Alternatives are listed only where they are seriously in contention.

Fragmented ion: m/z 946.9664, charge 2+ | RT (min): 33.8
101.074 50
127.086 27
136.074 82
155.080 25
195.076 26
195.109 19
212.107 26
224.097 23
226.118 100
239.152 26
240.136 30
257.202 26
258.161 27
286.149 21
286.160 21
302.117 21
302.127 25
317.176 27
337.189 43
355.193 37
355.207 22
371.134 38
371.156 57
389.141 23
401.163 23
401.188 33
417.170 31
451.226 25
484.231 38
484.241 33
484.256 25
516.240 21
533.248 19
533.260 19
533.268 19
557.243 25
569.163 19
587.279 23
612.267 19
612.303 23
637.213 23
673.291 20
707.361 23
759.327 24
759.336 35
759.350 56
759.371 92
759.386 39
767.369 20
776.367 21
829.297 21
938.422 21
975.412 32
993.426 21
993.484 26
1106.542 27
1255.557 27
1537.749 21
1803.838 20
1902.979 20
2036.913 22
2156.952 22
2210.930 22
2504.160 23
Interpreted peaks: 759.350 [y6] | 101.074 [imm Q] | 401.188 [b3] | 975.412 [y8-H2O] | 1106.542 [y9] | 258.161 [a2] | 587.279 [b5] | 993.426 [y8] | 516.240 [y4-NH3] | 938.422 [prec-NH3^2+] | 286.160 [b2] | 533.260 [y4]
Proposed peptide: VWDSVSIISFPEKEQE
Match confidence: very likely, 90%
Lower-ranked matches: none close
Theoretical neutral mass: 1891.9204 Da | Bonds covered: 7 of 15 | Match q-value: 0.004 | Protein: Interferon gamma receptor 2 (IFNGR2, P38484) | Position in protein: 316-331 | Protein's organism: Homo sapiens | Precursor neutral mass: 1891.918 Da | Residues whose order the peaks leave open: V1-W2, S4-V5, S6-I7, S9-F10, P11-E12, K13-E16

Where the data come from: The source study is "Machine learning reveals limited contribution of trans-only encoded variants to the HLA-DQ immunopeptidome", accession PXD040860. The origin of the sample is Homo sapiens. Sample details: run type: fraction series; strain: IHW09031; material: HLA-homozygous B lymphoblastoid cells; medium: RPMI with 15% fetal bovine serum and sodium pyruvate; extract: HLA-DQ-bound peptides (SPVL3 antibody affinity eluate); fraction: RP-HPLC fraction 24. A protease was not used on the sample before the peptides were measured. Mass spectrometer: TripleTOF 5600.